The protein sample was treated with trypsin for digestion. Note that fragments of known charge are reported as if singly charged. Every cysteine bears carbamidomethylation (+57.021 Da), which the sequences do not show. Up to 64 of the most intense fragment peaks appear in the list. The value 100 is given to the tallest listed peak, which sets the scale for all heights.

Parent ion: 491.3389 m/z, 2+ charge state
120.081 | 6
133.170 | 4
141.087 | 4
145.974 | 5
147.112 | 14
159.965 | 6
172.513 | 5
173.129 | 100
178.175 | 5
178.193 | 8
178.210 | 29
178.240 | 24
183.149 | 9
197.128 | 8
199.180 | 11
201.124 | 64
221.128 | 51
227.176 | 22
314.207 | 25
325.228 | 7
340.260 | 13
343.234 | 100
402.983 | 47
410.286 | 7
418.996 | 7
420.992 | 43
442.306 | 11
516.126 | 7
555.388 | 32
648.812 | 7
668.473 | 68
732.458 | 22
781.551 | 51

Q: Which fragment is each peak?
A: 147.112 y1 +K | 343.234 y3 +PV | 442.306 y4 +V | 555.388 y5 +L | 668.473 y6 +L | 781.551 y7 +I | 201.124 b2 +SL | 314.207 b3 +I | 173.129 a2 | 197.128 int(VP) | 199.180 int(LI-28) | 227.176 int(LI) | 340.260 int(LIL)

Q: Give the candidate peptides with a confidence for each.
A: SLILLVPVK
ID confidence: 99%

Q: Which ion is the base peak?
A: The annotation at m/z 173.129 is a2, which stands for the first 2 residues (SL), charge 1+, minus CO.

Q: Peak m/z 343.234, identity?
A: m/z 343.234 is y3: the last 3 residues (PVK), charge 1+.

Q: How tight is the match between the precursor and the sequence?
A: Calculation gives m/z 491.3390, hence an error of -0.2 ppm.

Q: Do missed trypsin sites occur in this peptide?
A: No.